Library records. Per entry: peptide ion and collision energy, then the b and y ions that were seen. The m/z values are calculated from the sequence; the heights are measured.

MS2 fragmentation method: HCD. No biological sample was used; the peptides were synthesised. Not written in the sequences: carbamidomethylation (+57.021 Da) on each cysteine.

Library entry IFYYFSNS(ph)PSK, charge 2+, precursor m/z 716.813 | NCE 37
1319.53 | 40 "y10" / 1172.47 | 140 "y9" / 1009.40 | 230 "y8" / 846.34 | 370 "y7" / 699.27 | 250 "y6"
612.24 | 90 "y5" / 498.20 | 60 "y4" / 424.22 | 110 "b3" / 331.20 | 700 "y3" / 261.16 | 1000 "b2"
234.14 | 110 "y2" / 147.11 | 160 "y1"

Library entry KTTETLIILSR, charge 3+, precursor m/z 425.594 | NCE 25
900.54 | 40 "b8" / 787.46 | 270 "b7" / 714.49 | 20 "y6" / 674.37 | 630 "b6" / 601.40 | 350 "y5"
561.29 | 220 "b5" / 488.32 | 1000 "y4" / 460.24 | 40 "b4" / 375.24 | 660 "y3" / 337.69 | 10 "b6^2"
301.21 | 40 "y5^2" / 262.15 | 190 "y2" / 244.66 | 100 "y4^2" / 188.12 | 20 "y3^2" / 175.12 | 60 "y1"

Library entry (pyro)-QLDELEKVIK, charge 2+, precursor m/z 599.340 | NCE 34
1051.57 | 250 "b9" / 973.56 | 90 "y8" / 938.48 | 720 "b8" / 858.53 | 90 "y7" / 839.41 | 70 "b7"
729.49 | 440 "y6" / 711.32 | 260 "b6" / 616.40 | 500 "y5" / 582.28 | 420 "b5" / 543.82 | 30 "y9^2"
487.36 | 270 "y4" / 487.28 | 280 "y8^2" / 469.19 | 680 "b4" / 429.77 | 140 "y7^2" / 365.25 | 50 "y6^2"
359.27 | 260 "y3" / 340.15 | 470 "b3" / 260.20 | 650 "y2" / 225.12 | 260 "b2" / 147.11 | 1000 "y1"

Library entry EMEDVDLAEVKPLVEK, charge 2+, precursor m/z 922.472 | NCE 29
1454.81 | 160 "y13" / 1339.78 | 190 "y12" / 1240.71 | 860 "y11" / 1125.69 | 340 "y10" / 1012.60 | 1000 "y9"
941.57 | 490 "y8" / 903.38 | 170 "b8" / 832.34 | 140 "b7" / 812.52 | 140 "y7" / 719.26 | 320 "b6"
713.46 | 430 "y6" / 670.40 | 150 "y12^2" / 604.23 | 560 "b5" / 585.36 | 740 "y5" / 563.35 | 140 "y10^2"
505.16 | 830 "b4" / 390.13 | 360 "b3" / 276.16 | 190 "y2"